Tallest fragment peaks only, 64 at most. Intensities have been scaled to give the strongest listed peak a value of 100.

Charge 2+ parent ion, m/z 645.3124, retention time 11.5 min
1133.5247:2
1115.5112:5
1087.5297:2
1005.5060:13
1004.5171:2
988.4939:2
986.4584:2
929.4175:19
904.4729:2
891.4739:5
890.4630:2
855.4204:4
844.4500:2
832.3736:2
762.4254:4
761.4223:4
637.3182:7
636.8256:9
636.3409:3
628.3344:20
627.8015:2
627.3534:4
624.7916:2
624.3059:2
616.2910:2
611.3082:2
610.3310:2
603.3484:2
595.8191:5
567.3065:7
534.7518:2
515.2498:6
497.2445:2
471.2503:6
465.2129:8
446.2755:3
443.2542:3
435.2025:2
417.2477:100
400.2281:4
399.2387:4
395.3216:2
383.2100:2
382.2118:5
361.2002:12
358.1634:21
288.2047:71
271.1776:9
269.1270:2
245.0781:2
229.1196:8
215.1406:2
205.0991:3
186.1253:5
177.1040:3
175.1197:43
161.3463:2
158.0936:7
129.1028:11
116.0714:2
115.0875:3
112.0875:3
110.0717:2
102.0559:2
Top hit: GFRPPNGEMER (0.99)
Modifications: none | Molecular formula: C54H84N18O17S | Mass error: +9.3 ppm | Intensity explained: 24% | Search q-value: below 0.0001 | Species: Acididesulfobacillus acetoxydans | Residues whose order the peaks leave open: G1-F2, P5-E8
Assigned peaks: 175.12 (y1+) | 929.42 (y8+) | 361.20 (b3+) | 465.21 (y8++) | 158.09 (y1-NH3+) | 1115.51 (b10+) | 855.42 (b8+) | 112.09 (immonium R-NH3) | 205.10 (b2+) | 177.10 (a2+) | 534.75 (y9-NH3++) | 832.37 (y7+) | 435.20 (y3+) | 986.46 (b9+) | 269.13 (internal PNG) | 102.06 (immonium E)

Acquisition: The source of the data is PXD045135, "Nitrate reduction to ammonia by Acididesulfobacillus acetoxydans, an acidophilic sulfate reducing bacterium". Sample species: Acididesulfobacillus acetoxydans. Experimental condition: strain: DSM 29876; material: cells; medium: anoxic basal medium with glycerol and yeast extract; time: mid-exponential phase; treatment: nitrate as electron acceptor (20 mM nitrate). Protease used: trypsin. Spectra from Orbitrap Exploris 480, fragmentation method HCD.